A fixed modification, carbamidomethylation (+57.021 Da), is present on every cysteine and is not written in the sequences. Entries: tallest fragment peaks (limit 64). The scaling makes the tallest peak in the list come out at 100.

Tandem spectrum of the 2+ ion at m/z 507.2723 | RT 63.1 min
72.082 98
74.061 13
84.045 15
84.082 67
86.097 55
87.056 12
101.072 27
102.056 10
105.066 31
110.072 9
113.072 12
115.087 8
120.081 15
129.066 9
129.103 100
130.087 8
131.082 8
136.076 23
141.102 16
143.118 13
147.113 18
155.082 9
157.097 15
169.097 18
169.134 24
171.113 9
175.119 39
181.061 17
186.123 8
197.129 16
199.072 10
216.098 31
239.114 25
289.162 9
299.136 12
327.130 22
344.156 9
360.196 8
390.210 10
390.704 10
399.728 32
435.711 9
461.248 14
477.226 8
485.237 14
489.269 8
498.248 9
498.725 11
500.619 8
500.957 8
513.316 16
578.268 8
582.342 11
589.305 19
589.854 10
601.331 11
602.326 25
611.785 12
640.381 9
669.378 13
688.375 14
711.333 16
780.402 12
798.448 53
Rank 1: SQPVAGDAIR
Estimated probability: 0.90
Competing matches: none
Molecular formula: C42H72N14O15
Monoisotopic mass: 1012.5302 Da
Precursor error: -0.1 ppm
Explained intensity: 32%
Cleavages seen: 3 of 9
Observed mass: 1012.530 Da
Fragment ions:
| m/z | ion |
|---|---|
| 175.12 | y1+ |
| 602.33 | y6+ |
| 798.45 | y8+ |
| 399.73 | y8++ |
| 216.10 | b2+ |
| 199.07 | b2-NH3+ |
| 72.08 | imm(V) |
| 84.05 | imm(Q-NH3) |
| 86.10 | imm(L/I) |
| 101.07 | imm(Q) |

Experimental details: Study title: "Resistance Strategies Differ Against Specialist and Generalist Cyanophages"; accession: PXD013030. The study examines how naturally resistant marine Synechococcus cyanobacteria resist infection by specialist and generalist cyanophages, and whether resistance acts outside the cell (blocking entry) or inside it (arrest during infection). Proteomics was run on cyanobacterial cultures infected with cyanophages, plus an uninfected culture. Proteins were cut into peptides with trypsin. Tandem mass spectra were obtained on Q Exactive by means of HCD fragmentation.